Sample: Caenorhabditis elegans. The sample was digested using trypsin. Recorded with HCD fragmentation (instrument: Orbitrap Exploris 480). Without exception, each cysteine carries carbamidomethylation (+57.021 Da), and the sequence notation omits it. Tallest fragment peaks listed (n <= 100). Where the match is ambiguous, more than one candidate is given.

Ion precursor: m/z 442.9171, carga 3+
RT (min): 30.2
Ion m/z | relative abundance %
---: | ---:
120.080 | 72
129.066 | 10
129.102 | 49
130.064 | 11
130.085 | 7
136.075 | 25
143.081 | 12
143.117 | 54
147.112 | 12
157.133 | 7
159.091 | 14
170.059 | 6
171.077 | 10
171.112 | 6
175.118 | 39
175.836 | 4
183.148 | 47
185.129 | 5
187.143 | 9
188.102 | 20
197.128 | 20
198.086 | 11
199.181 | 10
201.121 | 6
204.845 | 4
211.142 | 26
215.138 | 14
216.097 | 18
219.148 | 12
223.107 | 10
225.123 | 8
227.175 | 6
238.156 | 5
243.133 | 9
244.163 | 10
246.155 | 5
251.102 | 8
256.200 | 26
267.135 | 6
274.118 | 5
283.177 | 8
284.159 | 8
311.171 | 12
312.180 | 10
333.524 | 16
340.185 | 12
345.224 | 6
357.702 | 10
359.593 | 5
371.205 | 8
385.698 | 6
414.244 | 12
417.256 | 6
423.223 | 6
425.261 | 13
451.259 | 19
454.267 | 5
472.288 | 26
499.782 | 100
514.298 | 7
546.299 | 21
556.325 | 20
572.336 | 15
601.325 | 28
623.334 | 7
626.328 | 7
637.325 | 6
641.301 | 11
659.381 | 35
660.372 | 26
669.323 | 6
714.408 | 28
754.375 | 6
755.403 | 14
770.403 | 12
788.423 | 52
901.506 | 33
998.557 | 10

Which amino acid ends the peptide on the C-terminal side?
The residue is arginine (R).

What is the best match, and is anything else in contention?
NTLPLEIENKR
Posterior probability: 0.99
Competing matches: -

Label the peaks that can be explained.
y(8)^2 (499.782), y(6) (788.423), y(1) (175.118), y(5) (659.381), y(7) (901.506), y(4) (546.299), a(2) (188.102), y(9)^2 (556.325), y(7)^2 (451.259), b(2) (216.097), y(8)^3 (333.524), b(3)-18 (311.171), int PLE (340.185), b(2)-18 (198.086), y(8) (998.557), y(3) (417.256)